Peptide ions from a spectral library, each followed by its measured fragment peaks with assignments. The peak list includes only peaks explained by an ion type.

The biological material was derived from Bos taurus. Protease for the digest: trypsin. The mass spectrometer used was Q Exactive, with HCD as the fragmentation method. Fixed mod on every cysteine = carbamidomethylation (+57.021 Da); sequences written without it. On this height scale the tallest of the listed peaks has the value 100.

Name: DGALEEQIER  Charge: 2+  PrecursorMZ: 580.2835
1. 157.134  29 [internal-AL-CO]
2. 173.056  41 [b2]
3. 175.119  18 [y1]
4. 185.129  16 [internal-AL]
5. 215.139  9 [internal-LE-CO]
6. 216.098  11 [a3]
7. 243.133  10 [internal-LE]
8. 244.093  92 [b3]
9. 304.163  11 [y2]
10. 357.176  7 [b4]
11. 417.246  10 [y3]
12. 545.305  19 [y4]
13. 674.347  60 [y5]
14. 803.390  100 [y6]
15. 916.474  44 [y7]
Posterior probability: 99%

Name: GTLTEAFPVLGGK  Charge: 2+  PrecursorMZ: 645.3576
1. 141.066  10 [b2-H2O]
2. 147.112  17 [y1]
3. 159.076  15 [b2]
4. 187.144  20 [internal-TL-CO]
5. 197.128  21 [internal-PV]
6. 203.102  12 [internal-TE-CO]
7. 215.139  31 [internal-TL]
8. 231.097  16 [internal-TE]
9. 244.166  9 [a3]
10. 254.150  41 [b3-H2O]
11. 261.156  33 [y3]
12. 302.136  10 [internal-TEA]
13. 355.197  15 [b4-H2O]
14. 373.209  15 [b4]
15. 374.240  30 [y4]
16. 484.239  11 [b5-H2O]
17. 555.280  11 [b6-H2O]
18. 557.316  12 [y11-H2O 2+]
19. 570.362  100 [y6]
20. 717.431  62 [y7]
21. 788.467  89 [y8]
22. 899.496  11 [y9-H2O]
23. 917.505  63 [y9]
24. 1018.560  61 [y10]
Posterior probability: 99%